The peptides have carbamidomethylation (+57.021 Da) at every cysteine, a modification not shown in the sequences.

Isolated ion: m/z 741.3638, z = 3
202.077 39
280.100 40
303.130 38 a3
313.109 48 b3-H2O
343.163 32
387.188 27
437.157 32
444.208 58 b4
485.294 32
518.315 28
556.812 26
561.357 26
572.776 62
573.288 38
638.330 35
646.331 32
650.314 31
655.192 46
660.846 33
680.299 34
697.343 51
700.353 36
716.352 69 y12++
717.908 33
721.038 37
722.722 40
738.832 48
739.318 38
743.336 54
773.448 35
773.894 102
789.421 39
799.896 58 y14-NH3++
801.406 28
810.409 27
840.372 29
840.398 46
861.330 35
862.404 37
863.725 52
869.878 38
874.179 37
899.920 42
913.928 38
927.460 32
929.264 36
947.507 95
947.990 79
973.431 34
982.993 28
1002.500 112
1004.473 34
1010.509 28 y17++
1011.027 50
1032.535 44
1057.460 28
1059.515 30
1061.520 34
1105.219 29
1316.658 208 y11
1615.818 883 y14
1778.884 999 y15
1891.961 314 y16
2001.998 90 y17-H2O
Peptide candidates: {"DSQLYALDYETLTRPHSGR": "90%"}
Modifications: none
Molecular formula: C96H148N28O33
Theoretical neutral mass: 2221.0764 Da
Mass error: -3.1 ppm
Matched intensity: 56%
Cleavages seen: 6 of 18
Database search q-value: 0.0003
Taxon: Mus musculus
Residues whose order the peaks leave open: D1-S2, A6-L7, Y9-R19

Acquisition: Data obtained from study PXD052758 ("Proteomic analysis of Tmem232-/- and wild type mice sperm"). Sampled organism(s): Mus musculus. Experimental condition: material: sperm from caudal epididymis; time: 8 weeks old; multiplexed genotypes: Tmem232 knockout and wild type. Digestion was done with trypsin. Mass spectrometer: timsTOF Pro. Fragments with a clear isotope pattern were recalculated as singly charged ions.